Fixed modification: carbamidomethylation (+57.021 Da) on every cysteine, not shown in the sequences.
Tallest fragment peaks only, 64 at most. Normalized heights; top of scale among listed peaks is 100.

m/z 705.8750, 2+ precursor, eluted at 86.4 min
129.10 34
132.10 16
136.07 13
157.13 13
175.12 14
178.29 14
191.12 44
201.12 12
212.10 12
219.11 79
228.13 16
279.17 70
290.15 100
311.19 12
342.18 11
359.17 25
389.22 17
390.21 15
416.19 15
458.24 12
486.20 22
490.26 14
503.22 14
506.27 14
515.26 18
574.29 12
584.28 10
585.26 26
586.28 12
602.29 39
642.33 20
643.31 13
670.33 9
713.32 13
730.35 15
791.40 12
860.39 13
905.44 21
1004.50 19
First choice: AFAISGPFNVQFL
Chance of being right: 99%
Bonds covered: 8 of 12
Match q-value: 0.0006
Taxon: Mus musculus
Measured neutral mass: 1409.735 Da
Order not fixed by the main ion series: A1-F2, I4-S5, G6-F8
Ions assigned:
132.10	y1
279.17	y2
219.11	b2
290.15	b3
490.26	b5
791.40	b8
905.44	b9
1004.50	b10
389.22	y3-H2O
191.12	a2
201.12	internal IS
228.13	internal VQ
342.18	internal NVQ
359.17	internal PFN
416.19	internal GPFN
458.24	internal PFNV

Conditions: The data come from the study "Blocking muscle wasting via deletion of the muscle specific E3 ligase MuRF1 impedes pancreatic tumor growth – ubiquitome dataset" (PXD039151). The material is from Mus musculus. Conditions of this sample: material: tibialis anterior muscle (pooled); extract: diGly (K-ε-GG) ubiquitin remnant peptide enrichment. The protein sample was treated with trypsin for digestion. Fragmentation: HCD; instrument: Orbitrap Fusion Lumos.